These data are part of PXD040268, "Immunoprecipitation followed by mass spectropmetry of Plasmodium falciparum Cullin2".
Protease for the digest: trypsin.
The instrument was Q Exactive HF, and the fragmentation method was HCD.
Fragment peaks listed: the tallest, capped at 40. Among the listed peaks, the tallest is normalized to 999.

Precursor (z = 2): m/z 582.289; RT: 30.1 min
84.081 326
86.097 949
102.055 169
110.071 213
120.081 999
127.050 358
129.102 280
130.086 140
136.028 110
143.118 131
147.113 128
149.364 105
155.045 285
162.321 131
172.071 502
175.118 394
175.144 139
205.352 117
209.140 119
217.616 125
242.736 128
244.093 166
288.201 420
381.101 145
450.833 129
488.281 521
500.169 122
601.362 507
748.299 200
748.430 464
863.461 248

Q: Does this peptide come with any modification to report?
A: No.

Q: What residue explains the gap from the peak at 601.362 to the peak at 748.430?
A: Difference 147.068, in line with phenylalanine (F) (residue mass 147.068).

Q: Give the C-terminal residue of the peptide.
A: Arginine, symbol R.

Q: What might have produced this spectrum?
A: {"GNEDFLAEIR": "99%"}

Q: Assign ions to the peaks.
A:
86.097 immonium L/I
102.055 immonium E
120.081 immonium F
155.045 b2-NH3
172.071 b2
175.118 y1
244.093 int. NE
288.201 y2
488.281 y4
601.362 y5
748.430 y6
863.461 y7

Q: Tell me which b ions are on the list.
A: b2.

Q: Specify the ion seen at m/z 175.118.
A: m/z 175.118 is labelled y1, which refers to the last residue (R), charge 1+.